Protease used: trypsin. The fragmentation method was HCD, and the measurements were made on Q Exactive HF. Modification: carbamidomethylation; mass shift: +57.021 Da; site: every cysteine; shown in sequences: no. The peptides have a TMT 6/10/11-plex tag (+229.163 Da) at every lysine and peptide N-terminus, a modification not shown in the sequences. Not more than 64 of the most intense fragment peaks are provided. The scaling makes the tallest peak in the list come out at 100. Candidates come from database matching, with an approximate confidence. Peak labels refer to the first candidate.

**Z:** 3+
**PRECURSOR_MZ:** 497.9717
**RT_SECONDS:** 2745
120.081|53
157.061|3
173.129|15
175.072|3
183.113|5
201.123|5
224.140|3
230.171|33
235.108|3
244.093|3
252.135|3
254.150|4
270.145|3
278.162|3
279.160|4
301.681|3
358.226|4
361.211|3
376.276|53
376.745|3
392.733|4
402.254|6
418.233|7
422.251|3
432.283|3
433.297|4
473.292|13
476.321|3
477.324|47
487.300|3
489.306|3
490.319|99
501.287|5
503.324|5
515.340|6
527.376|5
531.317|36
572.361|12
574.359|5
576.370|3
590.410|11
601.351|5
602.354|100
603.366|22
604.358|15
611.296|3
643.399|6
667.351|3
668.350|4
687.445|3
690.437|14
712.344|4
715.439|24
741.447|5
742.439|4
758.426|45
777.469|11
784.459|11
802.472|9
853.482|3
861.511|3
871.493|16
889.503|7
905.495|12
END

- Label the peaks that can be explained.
  376.276 (y1), 490.319 (y2), 690.437 (y4), 777.469 (y5), 361.211 (b1), 418.233 (b2), 531.317 (b3), 602.354 (b4), 715.439 (b5), 802.472 (b6), 889.503 (b7), 473.292 (y2-NH3), 784.459 (b6-H2O), 871.493 (b7-H2O), 503.324 (a3), 574.359 (a4), 687.445 (a5), 861.511 (a7), 157.061 (SS-H2O internal), 173.129 (LS-CO internal), 175.072 (SS internal), 183.113 (LS-H2O internal), 201.123 (LS internal), 230.171 (tag ion)

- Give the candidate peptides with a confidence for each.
  1. MGLALSSLNK (secure, 99%)

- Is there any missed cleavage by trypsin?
  No.

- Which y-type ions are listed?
  y1, y2, y4 and y5.

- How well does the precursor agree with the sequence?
  Theoretical m/z 497.9705; mass error +2.4 ppm.

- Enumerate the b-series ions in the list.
  b1, b2, b3, b4, b5, b6 and b7.